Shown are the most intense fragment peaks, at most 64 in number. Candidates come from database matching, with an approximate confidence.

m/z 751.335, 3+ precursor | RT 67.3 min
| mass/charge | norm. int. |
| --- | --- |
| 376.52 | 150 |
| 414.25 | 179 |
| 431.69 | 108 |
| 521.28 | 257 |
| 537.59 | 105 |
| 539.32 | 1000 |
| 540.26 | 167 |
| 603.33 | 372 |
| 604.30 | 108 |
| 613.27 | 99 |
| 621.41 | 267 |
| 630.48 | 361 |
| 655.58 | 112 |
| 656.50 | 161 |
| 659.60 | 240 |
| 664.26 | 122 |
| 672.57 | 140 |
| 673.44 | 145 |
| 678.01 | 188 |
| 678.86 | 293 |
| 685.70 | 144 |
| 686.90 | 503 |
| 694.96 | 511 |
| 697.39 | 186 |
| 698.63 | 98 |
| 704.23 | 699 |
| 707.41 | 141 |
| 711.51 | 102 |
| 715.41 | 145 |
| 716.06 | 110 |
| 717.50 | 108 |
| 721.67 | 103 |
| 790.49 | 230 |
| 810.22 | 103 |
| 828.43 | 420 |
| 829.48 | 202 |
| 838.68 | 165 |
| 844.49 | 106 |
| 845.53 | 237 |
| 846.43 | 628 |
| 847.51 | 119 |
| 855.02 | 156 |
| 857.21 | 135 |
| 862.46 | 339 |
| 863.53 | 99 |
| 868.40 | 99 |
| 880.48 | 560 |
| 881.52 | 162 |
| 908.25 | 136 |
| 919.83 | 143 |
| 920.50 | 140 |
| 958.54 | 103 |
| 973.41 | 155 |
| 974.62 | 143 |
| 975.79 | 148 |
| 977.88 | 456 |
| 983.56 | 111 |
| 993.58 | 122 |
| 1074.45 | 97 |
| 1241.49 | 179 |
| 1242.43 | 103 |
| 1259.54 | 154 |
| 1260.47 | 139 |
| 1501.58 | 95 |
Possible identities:
* EFHYGPDPSNDIEPDPHTGK, 99%
Modifications: none | Calculated mass: 2250.9818 Da | Share of listed intensity explained: 60% | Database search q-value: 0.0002 | Source protein: Endoplasmic reticulum protein 44, isoform A (ERp44, Q95TL8) | Residues: 366-385 | Species: Drosophila melanogaster | Order not shown by the fragments: E1-F2, P6-D7, S9-D11, P14-D15, P16-K20
Annotation:
y5 539.32
y7(2+) 376.52
y8 880.48
y9 993.58
y12(2+) 655.58
y13(2+) 704.23
y15(2+) 810.22
y16(2+) 838.68
y17(2+) 919.83
y18(3+) 659.60
b3 414.25
b7 846.43
b11 1259.54
b11(2+) 630.48
b12(2+) 686.90
b13 1501.58
y5-H2O 521.28
y8-H2O 862.46
y13-H2O(2+) 694.96
b7-H2O 828.43
b11-H2O 1241.49
b11-H2O(2+) 621.41
y5 iso1 540.26
b7-H2O iso1 829.48
b7 iso1 847.51
y8-H2O iso1 863.53
y8 iso1 881.52
b11-H2O iso1 1242.43
b11 iso1 1260.47

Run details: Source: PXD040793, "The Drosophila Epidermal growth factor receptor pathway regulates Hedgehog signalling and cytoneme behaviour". The biological material was derived from Drosophila melanogaster. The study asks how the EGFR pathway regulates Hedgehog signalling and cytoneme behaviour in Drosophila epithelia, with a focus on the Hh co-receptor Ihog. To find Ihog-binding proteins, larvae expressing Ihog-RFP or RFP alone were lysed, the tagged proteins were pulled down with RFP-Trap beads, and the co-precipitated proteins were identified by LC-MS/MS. Recorded for this sample: material: whole larvae; genotype: act-Gal4, Gal80ts > UAS-Ihog-RFP; treatment: RFP-Trap pull-down of Ihog-RFP; time: 18 h transgene expression; extract: RFP-Trap immunoprecipitate. Digestion enzyme: trypsin. Fragmentation by CID; spectra measured on LTQ Orbitrap Velos. MS2 resolution: low (0.5 m/z tolerance).